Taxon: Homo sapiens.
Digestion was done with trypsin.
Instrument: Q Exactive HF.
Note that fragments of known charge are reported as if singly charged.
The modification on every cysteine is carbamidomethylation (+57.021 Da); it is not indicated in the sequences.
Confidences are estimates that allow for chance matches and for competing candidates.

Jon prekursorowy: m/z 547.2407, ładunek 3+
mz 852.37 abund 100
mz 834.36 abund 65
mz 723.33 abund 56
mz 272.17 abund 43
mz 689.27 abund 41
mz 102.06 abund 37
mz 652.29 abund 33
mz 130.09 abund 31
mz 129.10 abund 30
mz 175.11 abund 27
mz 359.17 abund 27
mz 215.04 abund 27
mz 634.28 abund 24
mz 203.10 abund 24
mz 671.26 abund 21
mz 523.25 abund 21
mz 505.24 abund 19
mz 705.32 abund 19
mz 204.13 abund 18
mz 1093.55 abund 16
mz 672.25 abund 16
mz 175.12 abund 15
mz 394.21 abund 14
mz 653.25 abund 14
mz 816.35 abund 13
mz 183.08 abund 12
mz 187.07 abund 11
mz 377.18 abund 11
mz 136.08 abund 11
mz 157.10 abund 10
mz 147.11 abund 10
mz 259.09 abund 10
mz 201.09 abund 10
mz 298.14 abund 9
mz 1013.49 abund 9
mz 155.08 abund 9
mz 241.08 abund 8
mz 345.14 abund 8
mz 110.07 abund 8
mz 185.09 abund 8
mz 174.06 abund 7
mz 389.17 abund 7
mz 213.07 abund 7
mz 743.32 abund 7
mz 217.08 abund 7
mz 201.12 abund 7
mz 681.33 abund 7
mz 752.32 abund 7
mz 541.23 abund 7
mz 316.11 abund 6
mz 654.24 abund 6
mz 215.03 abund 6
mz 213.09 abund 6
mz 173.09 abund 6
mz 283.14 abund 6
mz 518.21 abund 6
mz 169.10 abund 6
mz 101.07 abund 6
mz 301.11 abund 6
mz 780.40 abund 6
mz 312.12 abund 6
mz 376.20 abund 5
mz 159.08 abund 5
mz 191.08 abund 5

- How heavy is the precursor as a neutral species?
  1638.700 Da; that is (m/z − 1.00728) times 3.

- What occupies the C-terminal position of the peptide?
  Lysine, symbol K.

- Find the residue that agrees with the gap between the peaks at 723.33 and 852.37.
  The separation is 129.04, consistent with glutamate (E) at residue mass 129.04.

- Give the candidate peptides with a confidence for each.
  TTGEENGVEAEEW[Trp->Kynurenin]GK (0.90)

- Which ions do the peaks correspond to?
  102.06	imm. E
129.10	y_1-H2O+
130.09	y_1-NH3+
147.11	y_1+
157.10	internal GV
159.08	internal TG
173.09	internal EA-CO
175.11	a_2+
183.08	internal EA-H2O
185.09	b_2-H2O+
187.07	internal GE
201.09	internal EA
203.10	b_2+
204.13	y_2+
241.08	internal EE-H2O
259.09	internal EE
301.11	internal ENG
316.11	internal GEE
376.20	y_3-H2O+
377.18	y_3-NH3+
389.17	b_4+
394.21	y_3+
505.24	y_4-H2O+
518.21	b_5+
523.25	y_4+
634.28	y_5-H2O+
652.29	y_5+
671.26	b_7-H2O+
672.25	b_7-NH3+
689.27	b_7+
705.32	y_6-H2O+
723.33	y_6+
834.36	y_7-H2O+
852.37	y_7+

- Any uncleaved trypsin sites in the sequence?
  No missed cleavages.

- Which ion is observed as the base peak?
  m/z 852.37: y_7+, the last 7 residues (EAEEWGK), charge 1+.